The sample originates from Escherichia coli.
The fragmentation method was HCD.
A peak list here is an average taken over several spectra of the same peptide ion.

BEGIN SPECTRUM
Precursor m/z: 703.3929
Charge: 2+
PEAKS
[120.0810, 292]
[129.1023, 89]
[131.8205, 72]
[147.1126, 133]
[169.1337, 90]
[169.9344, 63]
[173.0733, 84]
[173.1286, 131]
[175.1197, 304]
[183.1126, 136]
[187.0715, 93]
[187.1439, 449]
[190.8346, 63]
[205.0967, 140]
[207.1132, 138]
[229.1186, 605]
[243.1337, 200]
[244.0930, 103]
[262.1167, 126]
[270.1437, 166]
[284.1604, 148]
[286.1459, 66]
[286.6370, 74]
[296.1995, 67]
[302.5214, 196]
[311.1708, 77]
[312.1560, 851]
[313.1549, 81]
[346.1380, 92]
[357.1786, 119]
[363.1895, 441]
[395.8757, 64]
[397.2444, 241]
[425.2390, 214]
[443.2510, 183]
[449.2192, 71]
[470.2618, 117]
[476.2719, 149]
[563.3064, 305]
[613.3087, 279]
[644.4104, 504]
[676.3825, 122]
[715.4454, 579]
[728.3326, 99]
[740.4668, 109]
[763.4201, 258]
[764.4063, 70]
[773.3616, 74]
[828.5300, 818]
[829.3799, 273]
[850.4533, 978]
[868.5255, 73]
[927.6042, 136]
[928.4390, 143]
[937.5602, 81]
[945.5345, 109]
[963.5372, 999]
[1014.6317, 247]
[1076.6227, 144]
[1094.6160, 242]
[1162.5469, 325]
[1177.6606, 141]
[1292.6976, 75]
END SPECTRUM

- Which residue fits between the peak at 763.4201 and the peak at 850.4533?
  The residue matching the gap of 87.0332 is serine (S), residue mass 87.0320.

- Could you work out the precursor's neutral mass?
  1404.771 Da, found by subtracting 1.00728 from the m/z and multiplying the difference by 2.

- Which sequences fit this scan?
  #1 IDTIISSLSITDK: 99%

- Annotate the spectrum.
  129.10  y1-H2O
147.11  y1
229.12  b2
312.16  b3-H2O
313.15  b3-H2O iso1
363.19  y3
425.24  b4-H2O
443.25  b4
476.27  y4
563.31  y5
676.38  y6
763.42  y7
850.45  y8
945.53  y9-H2O
963.54  y9
1076.62  y10
1177.66  y11
1292.70  y12

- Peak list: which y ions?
  y1, y3, y4, y5, y6, y7, y8, y9, y10, y11 and y12.